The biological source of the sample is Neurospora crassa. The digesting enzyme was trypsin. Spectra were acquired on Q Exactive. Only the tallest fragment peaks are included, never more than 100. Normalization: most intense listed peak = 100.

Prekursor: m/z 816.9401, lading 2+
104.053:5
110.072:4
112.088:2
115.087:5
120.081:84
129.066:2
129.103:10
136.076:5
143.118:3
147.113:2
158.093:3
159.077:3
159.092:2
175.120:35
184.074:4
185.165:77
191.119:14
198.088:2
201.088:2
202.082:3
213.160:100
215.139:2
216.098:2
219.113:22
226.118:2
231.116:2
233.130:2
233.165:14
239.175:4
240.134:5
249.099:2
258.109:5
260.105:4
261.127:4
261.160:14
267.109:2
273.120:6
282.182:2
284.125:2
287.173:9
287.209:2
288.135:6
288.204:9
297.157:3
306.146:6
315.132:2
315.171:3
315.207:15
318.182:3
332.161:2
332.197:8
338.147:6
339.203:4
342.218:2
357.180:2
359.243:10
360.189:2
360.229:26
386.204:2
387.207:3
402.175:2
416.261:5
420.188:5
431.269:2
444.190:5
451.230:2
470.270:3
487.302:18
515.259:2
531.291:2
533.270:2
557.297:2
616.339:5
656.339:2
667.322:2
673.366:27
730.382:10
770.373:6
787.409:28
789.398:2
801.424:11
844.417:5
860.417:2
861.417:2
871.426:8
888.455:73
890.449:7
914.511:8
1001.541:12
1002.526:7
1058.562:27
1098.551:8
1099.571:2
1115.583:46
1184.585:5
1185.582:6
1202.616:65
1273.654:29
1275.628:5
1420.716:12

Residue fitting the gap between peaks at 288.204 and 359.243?
Observed difference: 71.039. Matching residue: alanine (A). Residue mass: 71.037.

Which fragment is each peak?
175.120 y1, 288.204 y2, 359.243 y3, 487.302 y4, 616.339 y5, 673.366 y6, 787.409 y7, 888.455 y8, 1001.541 y9, 1058.562 y10, 1115.583 y11, 1202.616 y12, 1273.654 y13, 1420.716 y14, 213.160 b2, 360.229 b3, 431.269 b4, 158.093 y1-NH3, 470.270 y4-NH3, 656.339 y6-NH3, 871.426 y8-NH3, 1098.551 y11-NH3, 1185.582 y12-NH3, 342.218 b3-H2O, 185.165 a2, 159.077 AS internal, 184.074 SGG-H2O internal, 191.119 FA-CO internal, 198.088 TN-H2O internal, 202.082 SGG internal, 215.139 IT internal, 216.098 TN internal, 219.113 FA internal, 233.165 LF-CO internal, 258.109 EQ internal, 261.160 LF internal, 273.120 TNG internal, 288.135 FAS-H2O internal, 306.146 FAS internal, 315.132 GEQ internal, 332.197 LFA internal, 386.204 GITN internal, 112.088 immonium R-NH3, 120.081 immonium F

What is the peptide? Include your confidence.
VLFASGGITNGEQALR
Certainty: near certain
Also possible: none

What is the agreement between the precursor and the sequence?
Error in ppm: +1.5 (calculated m/z 816.9388).

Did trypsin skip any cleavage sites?
No, none.

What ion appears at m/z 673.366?
Assignment for m/z 673.366: y6, i.e. the last 6 residues (GEQALR), charge 1+.

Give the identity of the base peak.
The m/z 213.160 peak is b2, meaning the first 2 residues (VL), charge 1+.